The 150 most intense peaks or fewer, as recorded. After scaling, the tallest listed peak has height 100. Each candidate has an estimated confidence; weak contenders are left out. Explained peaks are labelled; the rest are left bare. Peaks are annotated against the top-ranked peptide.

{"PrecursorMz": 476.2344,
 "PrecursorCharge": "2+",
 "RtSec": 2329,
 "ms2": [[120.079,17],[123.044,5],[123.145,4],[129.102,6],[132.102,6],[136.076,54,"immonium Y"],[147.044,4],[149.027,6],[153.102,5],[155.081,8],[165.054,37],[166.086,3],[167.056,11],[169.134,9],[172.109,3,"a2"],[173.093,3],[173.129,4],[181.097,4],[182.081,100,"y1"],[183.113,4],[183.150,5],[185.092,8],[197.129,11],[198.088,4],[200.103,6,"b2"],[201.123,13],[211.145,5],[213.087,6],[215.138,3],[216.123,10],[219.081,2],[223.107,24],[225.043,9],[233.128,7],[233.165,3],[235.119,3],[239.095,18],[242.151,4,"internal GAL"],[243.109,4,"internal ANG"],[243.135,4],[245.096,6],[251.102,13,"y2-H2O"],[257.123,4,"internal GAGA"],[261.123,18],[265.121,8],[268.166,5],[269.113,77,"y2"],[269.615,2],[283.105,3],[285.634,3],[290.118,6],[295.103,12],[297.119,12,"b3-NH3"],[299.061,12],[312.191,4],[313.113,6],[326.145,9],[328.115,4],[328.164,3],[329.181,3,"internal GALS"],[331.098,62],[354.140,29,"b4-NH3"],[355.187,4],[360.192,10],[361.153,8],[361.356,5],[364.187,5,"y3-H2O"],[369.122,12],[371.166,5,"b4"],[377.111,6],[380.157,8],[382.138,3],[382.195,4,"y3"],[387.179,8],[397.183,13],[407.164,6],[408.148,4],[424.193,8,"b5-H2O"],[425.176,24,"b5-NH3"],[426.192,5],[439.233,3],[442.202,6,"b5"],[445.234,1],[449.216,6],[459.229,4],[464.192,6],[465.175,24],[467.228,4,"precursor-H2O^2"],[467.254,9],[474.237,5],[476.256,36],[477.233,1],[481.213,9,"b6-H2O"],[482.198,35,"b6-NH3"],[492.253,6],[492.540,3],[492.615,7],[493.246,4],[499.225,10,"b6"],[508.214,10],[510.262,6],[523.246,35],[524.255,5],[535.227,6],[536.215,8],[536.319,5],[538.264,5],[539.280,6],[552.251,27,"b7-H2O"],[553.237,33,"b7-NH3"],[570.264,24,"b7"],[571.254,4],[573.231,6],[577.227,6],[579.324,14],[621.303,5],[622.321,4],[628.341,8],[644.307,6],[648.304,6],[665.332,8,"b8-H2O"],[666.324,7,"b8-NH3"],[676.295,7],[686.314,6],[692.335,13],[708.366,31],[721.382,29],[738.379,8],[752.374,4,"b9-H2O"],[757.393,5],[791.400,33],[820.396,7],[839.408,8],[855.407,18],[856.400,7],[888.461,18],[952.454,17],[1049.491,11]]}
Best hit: QANGAGALSY
Chance of being right: 99%
Competing matches: n/a
Elemental formula: C40H62N12O15
Monoisotopic mass: 950.4458 Da
Precursor mass error: +8.9 ppm
Intensity explained: 34%
Backbone bonds with an ion: 7 of 9
Residues the ladder does not order: Q1-A2, N3-G4

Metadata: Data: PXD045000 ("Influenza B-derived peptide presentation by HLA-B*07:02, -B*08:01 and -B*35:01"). The sample under study is from Homo sapiens. Conditions of this sample: strain: C1R.B*35:01; material: B-lymphoblastoid cells; genotype: transfected with HLA-B*35:01; treatment: uninfected; extract: HLA class I peptides immunopurified with W6/32 antibody; fraction: pool 1. Proteolytic digestion was not part of the sample preparation. Data were collected on Q Exactive.